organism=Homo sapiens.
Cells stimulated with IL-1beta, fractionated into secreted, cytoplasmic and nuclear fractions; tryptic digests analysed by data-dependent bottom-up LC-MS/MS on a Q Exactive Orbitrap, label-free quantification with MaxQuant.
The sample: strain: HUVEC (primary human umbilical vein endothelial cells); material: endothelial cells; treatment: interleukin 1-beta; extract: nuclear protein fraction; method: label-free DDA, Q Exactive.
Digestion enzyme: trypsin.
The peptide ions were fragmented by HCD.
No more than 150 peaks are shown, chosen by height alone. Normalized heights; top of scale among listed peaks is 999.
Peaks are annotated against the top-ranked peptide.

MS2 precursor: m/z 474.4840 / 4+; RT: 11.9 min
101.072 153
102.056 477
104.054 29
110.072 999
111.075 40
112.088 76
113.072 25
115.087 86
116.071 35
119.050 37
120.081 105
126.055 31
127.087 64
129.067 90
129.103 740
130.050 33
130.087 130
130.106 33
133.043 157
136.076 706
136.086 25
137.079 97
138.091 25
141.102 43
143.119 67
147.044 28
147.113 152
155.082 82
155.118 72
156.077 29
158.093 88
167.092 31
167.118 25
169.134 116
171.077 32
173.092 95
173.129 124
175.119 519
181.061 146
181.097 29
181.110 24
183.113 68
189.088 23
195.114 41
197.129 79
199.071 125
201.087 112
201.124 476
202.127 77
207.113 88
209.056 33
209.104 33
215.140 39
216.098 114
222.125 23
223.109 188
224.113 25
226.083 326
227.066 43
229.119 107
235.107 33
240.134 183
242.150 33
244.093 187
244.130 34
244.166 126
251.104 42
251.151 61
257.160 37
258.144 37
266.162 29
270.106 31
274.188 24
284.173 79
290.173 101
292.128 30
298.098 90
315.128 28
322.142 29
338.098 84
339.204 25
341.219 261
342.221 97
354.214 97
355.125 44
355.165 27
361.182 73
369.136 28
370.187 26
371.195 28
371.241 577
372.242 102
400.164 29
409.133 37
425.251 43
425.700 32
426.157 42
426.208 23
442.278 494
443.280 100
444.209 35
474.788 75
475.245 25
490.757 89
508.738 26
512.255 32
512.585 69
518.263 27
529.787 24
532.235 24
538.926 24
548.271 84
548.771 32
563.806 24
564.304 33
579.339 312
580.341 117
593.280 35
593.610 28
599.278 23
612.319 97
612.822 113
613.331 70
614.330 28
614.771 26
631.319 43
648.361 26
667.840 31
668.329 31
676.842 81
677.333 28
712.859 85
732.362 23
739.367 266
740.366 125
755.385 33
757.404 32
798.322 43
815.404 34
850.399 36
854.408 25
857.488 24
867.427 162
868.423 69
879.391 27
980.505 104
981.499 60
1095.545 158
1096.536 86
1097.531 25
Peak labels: y1 = 175.119 | y2 = 274.188 | y3 = 371.241 | y4 = 442.278 | y5 = 579.339 | y5²⁺ = 290.173 | y6 = 739.367 | y6²⁺ = 370.187 | y7 = 867.427 | y8 = 980.505 | y8²⁺ = 490.757 | y9 = 1095.545 | y9²⁺ = 548.271 | y10²⁺ = 612.319 | y11²⁺ = 676.842 | y13³⁺ = 518.263 | b2 = 229.119 | y1-NH3 = 158.093 | y2-NH3 = 257.160 | y3-NH3 = 354.214 | y4-NH3 = 425.251 | y7-NH3 = 850.399 | y7-NH3²⁺ = 425.700 | y11-H2O²⁺ = 667.840 | y11-NH3²⁺ = 668.329 | a2 = 201.124 | internal PV-CO = 169.134 | internal EA-CO = 173.092 | internal HA-CO = 181.110 | internal PV = 197.129 | internal EA = 201.087 | internal HA = 209.104 | internal EN-CO = 216.098 | internal EN-H2O = 226.083 | internal EK-H2O = 240.134 | internal LQ = 242.150 | internal EN = 244.093 | internal KD = 244.130 | internal EK = 258.144 | internal C(+57.02)H = 298.098 | internal NEA = 315.128 | internal C(+57.02)HA = 369.136 | internal QC(+57.02)H = 426.157 | internal AEKD = 444.209 | immonium Q = 101.072 | immonium E = 102.056 | immonium H = 110.072 | immonium R-NH3 = 112.088 | immonium C(cam) = 133.043 | immonium H iso1 = 111.075 | a2 iso1 = 202.127 | y3 iso1 = 372.242 | y4 iso1 = 443.280 | y9²⁺ iso1 = 548.771 | y5 iso1 = 580.341 | y10²⁺ iso1 = 612.822 | y6 iso1 = 740.366 | y7 iso1 = 868.423
Proposed peptides:
1. VENEAEKDLQC(+57.02)HAPVR | very high
Mods: carbamidomethylation on C11 | Molecular formula: C78H127N25O28S | Error: +3.5 ppm | Protein match: Bromodomain-containing protein 7 (BRD7, Q9NPI1) | Order not fixed by the main ion series: V1-E2, E4-A5